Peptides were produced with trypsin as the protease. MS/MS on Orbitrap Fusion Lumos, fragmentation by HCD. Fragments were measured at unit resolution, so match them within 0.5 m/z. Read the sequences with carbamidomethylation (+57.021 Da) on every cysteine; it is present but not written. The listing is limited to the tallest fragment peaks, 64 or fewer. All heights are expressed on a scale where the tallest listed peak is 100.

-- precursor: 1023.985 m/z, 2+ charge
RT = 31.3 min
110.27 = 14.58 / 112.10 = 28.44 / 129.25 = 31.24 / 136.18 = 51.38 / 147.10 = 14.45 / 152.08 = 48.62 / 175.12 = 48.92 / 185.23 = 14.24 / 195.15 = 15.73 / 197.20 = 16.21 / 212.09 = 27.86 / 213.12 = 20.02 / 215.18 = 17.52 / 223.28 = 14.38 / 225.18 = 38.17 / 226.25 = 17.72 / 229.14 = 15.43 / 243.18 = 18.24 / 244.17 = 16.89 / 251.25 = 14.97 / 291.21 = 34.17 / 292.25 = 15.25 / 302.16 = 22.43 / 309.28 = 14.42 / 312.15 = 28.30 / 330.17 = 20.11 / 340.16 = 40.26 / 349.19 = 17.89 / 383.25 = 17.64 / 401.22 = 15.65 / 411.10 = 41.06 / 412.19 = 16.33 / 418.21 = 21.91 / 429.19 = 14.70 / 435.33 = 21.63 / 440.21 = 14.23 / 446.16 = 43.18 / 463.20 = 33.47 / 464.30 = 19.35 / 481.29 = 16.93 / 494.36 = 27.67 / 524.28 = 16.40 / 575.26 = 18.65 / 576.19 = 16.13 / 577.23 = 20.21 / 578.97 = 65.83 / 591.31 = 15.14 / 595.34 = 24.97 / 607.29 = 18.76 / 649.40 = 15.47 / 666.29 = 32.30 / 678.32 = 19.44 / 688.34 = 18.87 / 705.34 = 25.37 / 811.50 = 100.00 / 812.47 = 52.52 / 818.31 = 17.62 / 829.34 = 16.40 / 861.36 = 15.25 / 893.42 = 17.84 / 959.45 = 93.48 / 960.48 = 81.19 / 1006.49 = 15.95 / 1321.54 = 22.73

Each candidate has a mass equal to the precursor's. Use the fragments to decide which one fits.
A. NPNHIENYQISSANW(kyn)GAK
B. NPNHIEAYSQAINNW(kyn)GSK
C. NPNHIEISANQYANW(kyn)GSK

It's C: NPNHIEISANQYANW(kyn)GSK.

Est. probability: 90%
Ion assignments:
- 959.45: b9-NH3
- 136.18: imm Y
- 446.16: b4-NH3
- 291.21: y3
- 463.20: b4
- 666.29: y6
- 212.09: b2
- 705.34: b6
- 595.34: y5
- 577.23: y5-H2O
- 688.34: b6-NH3
- 818.31: b7
- 481.29: y4
- 829.34: y7
- 195.15: b2-NH3
- 861.36: y15++
- 147.10: y1